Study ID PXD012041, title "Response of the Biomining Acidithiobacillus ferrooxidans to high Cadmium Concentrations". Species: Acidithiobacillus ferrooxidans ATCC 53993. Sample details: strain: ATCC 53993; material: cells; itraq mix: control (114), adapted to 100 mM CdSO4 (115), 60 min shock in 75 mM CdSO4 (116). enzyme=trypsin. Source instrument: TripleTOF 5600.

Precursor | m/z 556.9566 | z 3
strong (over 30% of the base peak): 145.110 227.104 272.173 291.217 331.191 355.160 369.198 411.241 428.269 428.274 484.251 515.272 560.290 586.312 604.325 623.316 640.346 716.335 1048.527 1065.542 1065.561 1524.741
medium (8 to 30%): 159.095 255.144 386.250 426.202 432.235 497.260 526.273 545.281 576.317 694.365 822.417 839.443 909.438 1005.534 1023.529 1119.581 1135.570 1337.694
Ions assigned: 145.110 = intact tag; 227.104 = internal-PE; 255.144 = y2-NH3+; 272.173 = y2+; 331.191 = b1+; 355.160 = internal-PEQ; 411.241 = y3-NH3+; 426.202 = internal-APEQ; 428.274 = y3+; 432.235 = b2+; 515.272 = b3-H2O+; 526.273 = y4-NH3+; 560.290 = y10-NH3++; 586.312 = b4-H2O+; 604.325 = b4+; 623.316 = y5-NH3+; 640.346 = y5+; 694.365 = y6-NH3+; 822.417 = y7-NH3+; 839.443 = y7+; 1048.527 = y9-NH3+; 1065.542 = y9+
Candidate: (itraq4)-WTTAPEQAPDRPR [99%]
Modified residues: an iTRAQ 4-plex tag on the N-terminus
Molecular formula: C70[13C]3H113N22[15N]O22
Theoretical neutral mass: 1667.8502 Da
Error: -1.3 ppm
Share of listed intensity explained: 63%
Bonds covered: 7 of 12
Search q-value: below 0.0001
Protein: Argininosuccinate synthase (argG, A0A2W1KJF1)
Protein positions: 205-217
Species: Acidithiobacillus ferrooxidans